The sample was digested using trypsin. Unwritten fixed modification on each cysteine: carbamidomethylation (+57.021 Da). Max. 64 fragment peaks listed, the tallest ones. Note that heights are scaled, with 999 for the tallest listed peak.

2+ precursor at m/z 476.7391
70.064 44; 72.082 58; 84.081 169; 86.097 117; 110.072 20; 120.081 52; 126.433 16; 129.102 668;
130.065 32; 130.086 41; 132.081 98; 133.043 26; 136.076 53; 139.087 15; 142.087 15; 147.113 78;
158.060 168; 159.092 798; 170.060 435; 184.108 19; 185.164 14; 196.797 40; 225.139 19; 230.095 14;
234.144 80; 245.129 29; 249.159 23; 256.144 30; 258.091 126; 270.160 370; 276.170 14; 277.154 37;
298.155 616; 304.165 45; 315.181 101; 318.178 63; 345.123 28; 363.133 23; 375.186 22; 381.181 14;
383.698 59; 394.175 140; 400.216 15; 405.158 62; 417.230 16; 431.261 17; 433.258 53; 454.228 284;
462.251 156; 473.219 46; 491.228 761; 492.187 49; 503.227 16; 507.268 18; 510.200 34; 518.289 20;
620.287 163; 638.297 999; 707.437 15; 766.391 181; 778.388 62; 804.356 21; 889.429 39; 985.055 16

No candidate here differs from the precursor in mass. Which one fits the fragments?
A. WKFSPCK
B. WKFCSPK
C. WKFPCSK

WKFPCSK (C). How many b and y ions match? 7 for A, 7 for B and 9 for C.

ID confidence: 0.99
Peak identities:
* 147.113 = y1
* 234.144 = y2
* 394.175 = y3
* 491.228 = y4
* 638.297 = y5
* 766.391 = y6
* 383.698 = y6^2
* 315.181 = b2
* 462.251 = b3
* 129.102 = y1-18
* 130.086 = y1-17
* 473.219 = y4-18
* 620.287 = y5-18
* 375.186 = y6-17^2
* 298.155 = b2-17
* 230.095 = internal-PC-28
* 245.129 = internal-FP
* 258.091 = internal-PC
* 276.170 = internal-KF
* 345.123 = internal-PCS
* 405.158 = internal-FPC
* 492.187 = internal-FPCS
* 70.064 = P immonium
* 84.081 = K-17 immonium
* 120.081 = F immonium
* 133.043 = C(cam) immonium
* 159.092 = W immonium